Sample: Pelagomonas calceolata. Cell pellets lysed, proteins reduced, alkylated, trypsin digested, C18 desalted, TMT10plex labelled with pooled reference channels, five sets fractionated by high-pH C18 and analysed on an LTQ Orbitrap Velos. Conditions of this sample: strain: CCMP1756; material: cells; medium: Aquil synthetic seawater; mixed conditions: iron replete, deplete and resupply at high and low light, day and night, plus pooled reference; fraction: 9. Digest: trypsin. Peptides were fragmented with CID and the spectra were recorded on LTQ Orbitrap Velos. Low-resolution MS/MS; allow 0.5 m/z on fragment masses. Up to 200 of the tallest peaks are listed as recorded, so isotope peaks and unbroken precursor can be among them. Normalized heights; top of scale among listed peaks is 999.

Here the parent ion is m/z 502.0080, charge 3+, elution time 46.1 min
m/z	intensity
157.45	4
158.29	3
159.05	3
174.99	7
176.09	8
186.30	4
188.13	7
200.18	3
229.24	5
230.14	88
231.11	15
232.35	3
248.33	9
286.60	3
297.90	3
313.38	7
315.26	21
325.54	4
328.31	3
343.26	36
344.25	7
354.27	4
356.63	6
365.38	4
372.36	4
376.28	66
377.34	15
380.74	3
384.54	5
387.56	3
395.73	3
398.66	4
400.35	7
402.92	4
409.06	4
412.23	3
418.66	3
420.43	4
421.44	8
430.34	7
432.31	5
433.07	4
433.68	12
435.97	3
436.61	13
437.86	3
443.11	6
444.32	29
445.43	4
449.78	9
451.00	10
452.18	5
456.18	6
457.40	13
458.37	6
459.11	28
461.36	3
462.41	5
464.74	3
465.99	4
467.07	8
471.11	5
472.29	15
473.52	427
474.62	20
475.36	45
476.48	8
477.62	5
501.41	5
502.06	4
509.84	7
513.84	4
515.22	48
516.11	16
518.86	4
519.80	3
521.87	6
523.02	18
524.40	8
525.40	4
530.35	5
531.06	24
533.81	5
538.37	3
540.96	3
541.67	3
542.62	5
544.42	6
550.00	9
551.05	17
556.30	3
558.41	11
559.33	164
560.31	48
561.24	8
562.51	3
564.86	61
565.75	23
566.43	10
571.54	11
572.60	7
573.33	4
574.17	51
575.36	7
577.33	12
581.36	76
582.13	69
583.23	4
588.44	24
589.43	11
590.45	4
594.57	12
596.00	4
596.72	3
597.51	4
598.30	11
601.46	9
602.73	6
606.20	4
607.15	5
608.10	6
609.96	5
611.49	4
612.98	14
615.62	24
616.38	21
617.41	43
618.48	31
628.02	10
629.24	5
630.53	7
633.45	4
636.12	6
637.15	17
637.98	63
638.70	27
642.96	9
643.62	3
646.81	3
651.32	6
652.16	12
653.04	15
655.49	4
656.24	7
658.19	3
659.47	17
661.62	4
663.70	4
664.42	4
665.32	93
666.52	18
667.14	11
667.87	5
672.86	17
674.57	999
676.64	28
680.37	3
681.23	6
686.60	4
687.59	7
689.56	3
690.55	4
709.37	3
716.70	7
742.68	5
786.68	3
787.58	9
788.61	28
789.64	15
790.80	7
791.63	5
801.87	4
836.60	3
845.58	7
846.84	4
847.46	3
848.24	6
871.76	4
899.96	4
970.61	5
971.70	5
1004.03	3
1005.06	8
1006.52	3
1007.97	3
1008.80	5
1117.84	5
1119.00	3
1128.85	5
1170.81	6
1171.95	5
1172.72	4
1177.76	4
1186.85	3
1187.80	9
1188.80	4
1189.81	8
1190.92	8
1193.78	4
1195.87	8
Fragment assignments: 376.28 y1 +K[+229.1629] | 475.36 y2 +V | 588.44 y3 +L | 473.52 y4 2+ +K[+229.1629] | 531.06 y5 2+ +D | 581.36 y6 2+ +T | 343.26 b1 +[+229.1629]-L | 444.32 b2 +T | 559.33 b3 +D | 515.22 b5 2+ +K[+229.1629]L | 564.86 b6 2+ +V | 315.26 a1 | 377.34 y1 iso1 | 445.43 b2 iso1 | 476.48 y2 iso1 | 560.31 b3 iso1 | 589.43 y3 iso1
Possible peptides:
1. [+229.1629]-LTDK[+229.1629]LVK[+229.1629], probability 99%
PTMs: a TMT 6/10/11-plex tag on the N-terminus, a TMT 6/10/11-plex tag on K4 and a TMT 6/10/11-plex tag on K7 | Elemental formula: C61[13C]12H129N12[15N]3O17 | Calculated mass: 1503.0005 Da | Mass error: +1.1 ppm | Backbone bonds with an ion: 6 of 6 | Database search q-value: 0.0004 | From protein: Ribosome recycling factor domain-containing protein (PCAL00307_LOCUS14139, A0A7S3ZZ80) | Measured neutral mass: 1503.002 Da | Order not shown by the fragments: none